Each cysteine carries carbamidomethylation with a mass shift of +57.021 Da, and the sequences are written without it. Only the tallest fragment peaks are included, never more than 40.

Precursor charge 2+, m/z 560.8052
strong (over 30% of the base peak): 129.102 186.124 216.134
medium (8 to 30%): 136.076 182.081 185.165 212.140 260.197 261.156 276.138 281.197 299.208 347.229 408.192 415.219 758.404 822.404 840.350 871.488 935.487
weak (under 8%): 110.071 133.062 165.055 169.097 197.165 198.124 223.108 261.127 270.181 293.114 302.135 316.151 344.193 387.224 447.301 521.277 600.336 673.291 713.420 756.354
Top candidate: GKLSDVIM(ox)KN
Match probability: 0.99
Not ruled out: none in contention
Calculated monoisotopic mass: 1119.5958 Da; Precursor error: +0.0 ppm; Bond coverage: 6 of 9; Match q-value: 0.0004; Protein: Probable splicing factor, arginine/serine-rich 2 (rsp-2, Q23120); Protein positions: 26-35; Neutral mass: 1119.596 Da; Peptide ends: one end was not made by the enzyme
Assignments:
| m/z | ion |
|---|---|
| 133.062 | y1 |
| 169.097 | b2-NH3 |
| 186.124 | b2 |
| 261.156 | y2 |
| 281.197 | b3-H2O |
| 299.208 | b3 |
| 302.135 | internal SDV |
| 316.151 | internal LSD |
| 344.193 | y3-CH4SO |
| 408.192 | y3 |
| 415.219 | internal LSDV |
| 521.277 | y4 |
| 600.336 | b6 |
| 713.420 | b7 |
| 758.404 | y7-CH4SO |
| 822.404 | y7 |
| 871.488 | y8-CH4SO |
| 935.487 | y8 |

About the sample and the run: This one is from Caenorhabditis elegans. Conditions of this sample: strain: syp-4::ha(ie29); gfp::cosa-1(meIs8); genotype: HA-tagged SYP-4, GFP-tagged COSA-1; material: meiotic nuclei from germline; time: young adult (48 hours after L1); medium: peptone-enriched nematode growth medium with E. coli OP50; treatment: bait: anti-HA antibody (SYP-4::HA); extract: anti-HA immunoprecipitation, in-gel digestion. Protease for the digest: chymotrypsin.